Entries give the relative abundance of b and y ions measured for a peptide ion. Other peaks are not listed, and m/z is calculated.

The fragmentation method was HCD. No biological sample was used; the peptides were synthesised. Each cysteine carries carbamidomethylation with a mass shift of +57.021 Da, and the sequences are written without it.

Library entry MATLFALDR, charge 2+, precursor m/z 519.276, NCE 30
621.336 [100] [y5]
835.467 [55] [y7]
474.267 [40] [y4]
734.420 [32] [y6]
203.085 [30] [b2]
304.133 [27] [b3]
906.504 [22] [y8]
175.119 [14] [y1]
403.230 [12] [y3]
290.146 [6] [y2]
311.171 [3] [y5 2+]
417.217 [3] [b4]
418.237 [2] [y7 2+]
635.322 [2] [b6]
367.713 [1] [y6 2+]

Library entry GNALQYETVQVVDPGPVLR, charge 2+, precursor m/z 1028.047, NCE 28
638.398 [100] [y6]
1079.621 [27] [y10]
753.425 [24] [y7]
243.109 [18] [b3]
852.494 [17] [y8]
951.562 [15] [y9]
1279.737 [15] [y12]
1408.779 [11] [y13]
1178.689 [10] [y11]
1571.843 [10] [y14]
356.193 [8] [b4]
976.473 [7] [b9]
484.251 [6] [b5]
647.315 [6] [b6]
776.357 [5] [b7]
1203.600 [5] [b11]
877.405 [4] [b8]
172.072 [3] [b2]
175.119 [3] [y1]
484.324 [3] [y4]
1104.532 [3] [b10]
1302.669 [3] [b12]
1699.901 [3] [y15]
288.203 [2] [y2]
541.346 [2] [y5]
1417.696 [2] [b13]
850.454 [1] [y15 2+]

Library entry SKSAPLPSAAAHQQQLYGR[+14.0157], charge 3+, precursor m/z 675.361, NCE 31
720.871 [100] [y13 2+]
825.939 [64] [y15 2+]
904.974 [28] [y17 2+]
216.134 [27] [b2]
374.203 [17] [b4]
861.458 [14] [y16 2+]
906.479 [11] [y7]
778.421 [10] [y6]
1043.538 [10] [y8]
1440.734 [10] [y13]
303.166 [8] [b3]
777.413 [8] [y14 2+]
1114.575 [7] [y9]
522.273 [6] [y8 2+]
650.362 [5] [y5]
409.219 [4] [y3]
628.828 [4] [y11 2+]
1185.612 [4] [y10]
246.156 [3] [y2]
584.340 [3] [b6]
593.310 [3] [y10 2+]
672.344 [3] [y12 2+]
189.135 [2] [y1]
557.791 [2] [y9 2+]
1256.649 [2] [y11]
1343.682 [2] [y12]
559.801 [1] [b12 2+]
623.831 [1] [b13 2+]
981.536 [1] [b11]
1118.595 [1] [b12]

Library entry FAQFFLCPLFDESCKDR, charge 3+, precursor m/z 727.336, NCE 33
1266.578 [100] [y10]
633.793 [89] [y10 2+]
713.808 [73] [y11 2+]
1056.442 [50] [y8]
909.373 [46] [y7]
347.171 [45] [b3]
219.113 [29] [b2]
794.346 [27] [y6]
175.119 [21] [y1]
665.304 [21] [y5]
843.884 [18] [y13 2+]
1426.609 [18] [y11]
770.350 [15] [y12 2+]
528.724 [13] [y8 2+]
917.419 [13] [y14 2+]
585.266 [11] [y9 2+]
1169.526 [11] [y9]
494.240 [8] [b4]
290.146 [6] [y2]
578.271 [6] [y4]
754.392 [5] [b6]
1539.693 [5] [y12]
418.241 [4] [y3]
641.308 [4] [b5]
914.423 [3] [b7]
333.155 [1] [y5 2+]
397.677 [1] [y6 2+]

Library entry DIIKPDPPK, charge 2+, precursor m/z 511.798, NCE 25
341.218 [100] [y3]
682.377 [70] [b6]
229.118 [6] [b2]
244.166 [5] [y2]
342.202 [4] [b3]
553.298 [4] [y5]
794.477 [4] [y7]
681.393 [3] [y6]
397.742 [2] [y7 2+]
147.113 [1] [y1]
779.430 [1] [b7]

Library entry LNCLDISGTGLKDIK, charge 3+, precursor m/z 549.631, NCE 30
260.197 [100] [y2]
710.379 [83] [y13 2+]
767.401 [75] [y14 2+]
573.822 [65] [y11 2+]
918.525 [63] [y9]
228.134 [52] [b2]
630.364 [48] [y12 2+]
147.113 [39] [y1]
388.165 [31] [b3]
831.493 [30] [y8]
459.766 [27] [y9 2+]
1146.636 [25] [y11]
516.308 [24] [y10 2+]
673.424 [15] [y6]
1031.609 [15] [y10]
616.276 [12] [b5]
375.224 [9] [y3]
503.319 [8] [y4]
694.348 [6] [b13 2+]
774.472 [6] [y7]
416.250 [5] [y8 2+]
1259.721 [4] [y12]
501.249 [3] [b4]

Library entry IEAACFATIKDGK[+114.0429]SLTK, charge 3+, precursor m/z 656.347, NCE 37
243.134 [100] [b2]
990.558 [74] [y8]
747.436 [59] [y6]
862.463 [58] [y7]
147.113 [44] [y1]
248.160 [40] [y2]
1204.690 [40] [y10]
1275.727 [33] [y11]
1103.642 [29] [y9]
448.277 [28] [y4]
1422.795 [22] [y12]
314.171 [21] [b3]
862.954 [19] [y15 2+]
711.901 [18] [y12 2+]
791.917 [17] [y13 2+]
638.367 [15] [y11 2+]
361.245 [12] [y3]
827.435 [12] [y14 2+]
690.414 [9] [y5]
927.475 [9] [y16 2+]

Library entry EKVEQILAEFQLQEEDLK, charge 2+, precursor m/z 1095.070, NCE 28
1349.658 [100] [y11]
1462.742 [82] [y12]
727.398 [73] [b6]
1278.621 [73] [y10]
260.197 [67] [y2]
840.483 [67] [b7]
1149.579 [67] [y9]
357.213 [64] [b3]
911.520 [49] [b8]
874.452 [47] [y7]
633.309 [44] [y5]
1002.510 [42] [y8]
1040.562 [42] [b9]
761.368 [40] [y6]
486.256 [36] [b4]
504.266 [31] [y4]
375.224 [29] [y3]
614.314 [29] [b5]
258.145 [24] [b2]
1187.631 [18] [b10]
1575.826 [18] [y13]
147.113 [16] [y1]
1315.689 [13] [b11]
1428.773 [13] [b12]
965.476 [11] [b16 2+]
1030.549 [9] [y17 2+]
1703.885 [9] [y14]
843.441 [7] [b14 2+]
966.502 [7] [y16 2+]
1556.832 [7] [b13]
1832.928 [7] [y15]
1931.996 [4] [y16]
1022.018 [2] [b17 2+]